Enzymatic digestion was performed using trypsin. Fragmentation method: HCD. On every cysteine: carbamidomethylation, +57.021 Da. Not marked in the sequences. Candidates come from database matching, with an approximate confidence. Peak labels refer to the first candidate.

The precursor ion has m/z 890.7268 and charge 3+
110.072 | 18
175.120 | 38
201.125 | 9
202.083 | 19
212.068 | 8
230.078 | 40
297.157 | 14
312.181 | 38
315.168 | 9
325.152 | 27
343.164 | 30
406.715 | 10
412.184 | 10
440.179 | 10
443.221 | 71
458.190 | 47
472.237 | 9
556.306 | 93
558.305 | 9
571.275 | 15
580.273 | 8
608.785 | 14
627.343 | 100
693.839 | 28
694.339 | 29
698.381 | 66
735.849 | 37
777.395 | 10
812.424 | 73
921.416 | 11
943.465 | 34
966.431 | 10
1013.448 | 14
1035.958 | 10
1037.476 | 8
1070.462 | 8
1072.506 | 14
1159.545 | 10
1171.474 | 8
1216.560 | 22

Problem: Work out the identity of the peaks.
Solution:
m/z 110.072: imm H
m/z 175.120: y1+
m/z 201.125: int SL
m/z 202.083: b3+
m/z 230.078: int ND
m/z 297.157: b4-H2O+
m/z 312.181: y2+
m/z 315.168: b4+
m/z 343.164: int DIN
m/z 406.715: y7++
m/z 412.184: b5-H2O+
m/z 443.221: y3+
m/z 458.190: int DIND
m/z 472.237: y8++
m/z 556.306: y4+
m/z 580.273: y10++
m/z 608.785: y11++
m/z 627.343: y5+
m/z 693.839: y13++
m/z 694.339: y13++ 13C
m/z 698.381: y6+
m/z 735.849: y14-NH3++
m/z 812.424: y7+
m/z 921.416: y17++
m/z 943.465: y8+
m/z 966.431: b10+
m/z 1072.506: y9+
m/z 1159.545: y10+
m/z 1216.560: y11+

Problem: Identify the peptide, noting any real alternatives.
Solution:
* GGSLDINDGHCGTGLGSEMNAALMHR (90%)

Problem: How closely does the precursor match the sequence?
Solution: The error is -5.9 ppm relative to the theoretical m/z of 890.7321.